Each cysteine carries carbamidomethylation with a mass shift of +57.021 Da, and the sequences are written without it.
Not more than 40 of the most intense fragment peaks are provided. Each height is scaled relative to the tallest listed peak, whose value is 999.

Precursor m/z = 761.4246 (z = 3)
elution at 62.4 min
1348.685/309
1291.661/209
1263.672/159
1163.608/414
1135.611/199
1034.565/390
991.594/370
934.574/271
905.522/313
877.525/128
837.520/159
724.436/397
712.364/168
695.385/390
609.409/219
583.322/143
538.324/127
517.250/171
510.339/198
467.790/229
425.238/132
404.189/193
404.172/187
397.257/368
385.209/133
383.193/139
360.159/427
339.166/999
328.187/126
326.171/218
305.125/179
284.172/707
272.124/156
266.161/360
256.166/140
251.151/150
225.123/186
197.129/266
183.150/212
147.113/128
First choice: [Gln->pyro-Glu]-QLNLSRPIEEQGPLDVIIHK (confident)
Chemical formula: C102H168N28O31
Theoretical neutral mass: 2281.2430 Da
Precursor error: +3.9 ppm
Protein match: Inositol-tetrakisphosphate 1-kinase (ITPK1, Q13572)
Residues: 40-59
Species: Homo sapiens
Neutral mass: 2281.252 Da
Order not shown by the fragments: Q1-L2, L4-R6, P7-I8
Marked peaks:
1348.685/309 b12
1291.661/209 b11
1263.672/159 a11
1163.608/414 b10
1135.611/199 a10
1034.565/390 b9
991.594/370 y9
934.574/271 y8
905.522/313 b8
877.525/128 a8
837.520/159 y7
724.436/397 y6
712.364/168 unknown
695.385/390 b6
609.409/219 y5
583.322/143 unknown
538.324/127 internal PLDVI
517.250/171 unknown
510.339/198 y4
467.790/229 y8++
425.238/132 internal PLDV
404.189/193 unknown
404.172/187 unknown
397.257/368 y3
385.209/133 unknown
383.193/139 internal GPLD
360.159/427 unknown
339.166/999 b3
328.187/126 internal LDV
326.171/218 internal PLD
305.125/179 unknown
284.172/707 y2
272.124/156 unknown
266.161/360 y2-H2O
256.166/140 unknown
251.151/150 internal IH
225.123/186 b2
197.129/266 a2
183.150/212 unknown
147.113/128 y1

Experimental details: Species: Homo sapiens. Experimental condition: clinical group: histologically normal; time: adult; material: monocytes; extract: basic reversed-phase peptide fractionation; method: basic reversed-phase fractionation, LTQ Orbitrap Elite; fraction: 20. MS2 fragmentation method: HCD.